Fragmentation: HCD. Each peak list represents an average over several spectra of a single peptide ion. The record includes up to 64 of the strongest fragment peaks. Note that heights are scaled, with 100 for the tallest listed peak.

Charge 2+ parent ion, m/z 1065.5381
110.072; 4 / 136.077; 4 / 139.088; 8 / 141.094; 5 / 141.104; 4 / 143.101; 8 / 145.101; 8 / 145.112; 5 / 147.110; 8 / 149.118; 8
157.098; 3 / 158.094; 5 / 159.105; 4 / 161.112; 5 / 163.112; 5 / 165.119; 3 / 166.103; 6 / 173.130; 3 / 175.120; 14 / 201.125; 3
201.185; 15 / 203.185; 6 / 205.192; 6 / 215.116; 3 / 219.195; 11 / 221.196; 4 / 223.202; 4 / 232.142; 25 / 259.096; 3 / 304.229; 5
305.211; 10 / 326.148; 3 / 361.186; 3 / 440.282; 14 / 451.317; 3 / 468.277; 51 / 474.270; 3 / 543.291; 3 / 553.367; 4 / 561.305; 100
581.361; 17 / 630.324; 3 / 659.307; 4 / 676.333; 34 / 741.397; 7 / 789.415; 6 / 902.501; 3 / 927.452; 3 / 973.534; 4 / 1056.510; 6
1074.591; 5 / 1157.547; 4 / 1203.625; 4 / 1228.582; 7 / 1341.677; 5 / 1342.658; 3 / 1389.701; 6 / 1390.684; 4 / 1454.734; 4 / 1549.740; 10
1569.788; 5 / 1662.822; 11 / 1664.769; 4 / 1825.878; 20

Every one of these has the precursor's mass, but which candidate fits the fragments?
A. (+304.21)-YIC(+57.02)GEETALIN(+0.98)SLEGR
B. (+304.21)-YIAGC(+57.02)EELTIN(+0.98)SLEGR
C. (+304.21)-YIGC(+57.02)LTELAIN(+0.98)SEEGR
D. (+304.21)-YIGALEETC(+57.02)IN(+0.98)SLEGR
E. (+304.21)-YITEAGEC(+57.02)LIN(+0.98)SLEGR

Select A ((+304.21)-YIC(+57.02)GEETALIN(+0.98)SLEGR). Matches among the b and y ions: 24 for A, 14 for B, 7 for C, 14 for D and 16 for E.

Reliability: 99%
Interpreted peaks: 175.120 y1; 232.142 y2; 361.186 y3; 474.270 y4; 561.305 y5; 676.333 y6; 789.415 y7; 902.501 y8; 973.534 y9; 1074.591 y10; 1203.625 y11; 1389.701 y13; 1549.740 y14; 1662.822 y15; 468.277 b1; 581.361 b2; 741.397 b3; 927.452 b5; 1056.510 b6; 1157.547 b7; 1228.582 b8; 1341.677 b9; 1454.734 b10; 1569.788 b11; 158.094 y1-NH3; 215.116 y2-NH3; 543.291 y5-H2O; 659.307 y6-NH3; 440.282 a1; 553.367 a2; 173.130 SL-CO internal; 201.125 SL internal; 259.096 EE internal; 136.077 Y immonium; 305.211 intact tag; 1342.658 b9 13C; 1390.684 y13 13C